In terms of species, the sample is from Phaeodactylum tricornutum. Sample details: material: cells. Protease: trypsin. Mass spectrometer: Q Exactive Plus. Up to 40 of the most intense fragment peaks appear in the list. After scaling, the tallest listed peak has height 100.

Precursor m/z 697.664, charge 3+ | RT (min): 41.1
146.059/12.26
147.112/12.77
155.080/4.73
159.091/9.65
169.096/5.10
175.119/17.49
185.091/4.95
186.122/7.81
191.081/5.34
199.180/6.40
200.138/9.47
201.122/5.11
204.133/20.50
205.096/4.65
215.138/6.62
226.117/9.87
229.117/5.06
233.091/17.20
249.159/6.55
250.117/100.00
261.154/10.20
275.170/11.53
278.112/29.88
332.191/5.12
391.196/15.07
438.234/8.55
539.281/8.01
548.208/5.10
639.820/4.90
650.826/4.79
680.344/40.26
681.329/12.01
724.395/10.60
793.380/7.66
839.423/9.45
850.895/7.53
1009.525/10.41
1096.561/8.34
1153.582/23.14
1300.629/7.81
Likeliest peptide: NYIDGGGNFGSGLDK[Carbamidomethyl]TYAGK
Confidence in the match: 75%
Other candidates: NYIDGGGNFGSGLD[Carbamidomethyl]KTYAGK (10%)
Too few site-determining ions to place the modification firmly.
Protein match: Transketolase (PTTT1_LOCUS46362, A0A8J9SVE5); Taxon: Phaeodactylum tricornutum
Assigned peaks for the first candidate: a2 at 250.117, b2 at 278.112, y11 at 1153.582, y2 at 204.133, b3 at 391.196, y1 at 147.112, y3 at 275.170, y6 at 724.395, y9 at 1009.525, y7 at 839.423, y4 at 438.234, y10 at 1096.561, y5 at 539.281, y2-H2O at 186.122, y16 2+ at 793.380, y17 2+ at 850.895, internal ID-CO at 201.122, internal ID at 229.117, y12 2+ at 650.826, internal FG at 205.096